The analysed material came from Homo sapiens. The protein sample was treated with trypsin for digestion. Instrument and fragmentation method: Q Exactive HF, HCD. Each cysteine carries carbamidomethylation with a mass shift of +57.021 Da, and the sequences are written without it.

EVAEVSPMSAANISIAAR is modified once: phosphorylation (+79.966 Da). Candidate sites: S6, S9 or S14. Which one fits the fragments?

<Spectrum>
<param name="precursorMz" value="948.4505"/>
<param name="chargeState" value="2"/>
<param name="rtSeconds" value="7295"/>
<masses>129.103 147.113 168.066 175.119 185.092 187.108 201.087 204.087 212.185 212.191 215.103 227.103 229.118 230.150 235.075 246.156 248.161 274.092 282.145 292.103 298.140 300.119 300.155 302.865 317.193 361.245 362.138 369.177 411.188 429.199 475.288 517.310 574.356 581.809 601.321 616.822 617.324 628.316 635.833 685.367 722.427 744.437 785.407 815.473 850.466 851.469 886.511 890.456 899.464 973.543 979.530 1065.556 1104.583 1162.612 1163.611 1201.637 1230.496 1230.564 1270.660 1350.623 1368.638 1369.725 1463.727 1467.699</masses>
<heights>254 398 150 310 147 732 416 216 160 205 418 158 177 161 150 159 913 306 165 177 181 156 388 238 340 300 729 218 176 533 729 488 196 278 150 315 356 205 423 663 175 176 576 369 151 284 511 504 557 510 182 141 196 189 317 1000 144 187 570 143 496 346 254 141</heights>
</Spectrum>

EVAEVS[Phospho]PMSAANISIAAR, with S6 as the site. What is seen for y10 at 973.543, y11 at 1104.583 and y12 at 1201.637 fits S6 and does not fit S9. It is S6, and not S14, that fits y9 at 886.511, y10 at 973.543 and y12 at 1201.637.

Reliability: 0.99
What each peak is:
175.119: y1
201.087: internal AE
229.118: b2
246.156: y2
282.145: b3-H2O
300.155: b3
317.193: y3
411.188: b4-H2O
429.199: b4
517.310: y5
601.321: y12²⁺
635.833: y13-H3PO4²⁺
685.367: y14-H3PO4²⁺
744.437: y7
785.407: y16-H3PO4²⁺
815.473: y8
886.511: y9
899.464: prec-H3PO4²⁺
973.543: y10
1104.583: y11
1201.637: y12
1270.660: y13-H3PO4
1350.623: y13-H2O
1368.638: y13
1369.725: y14-H3PO4
1467.699: y14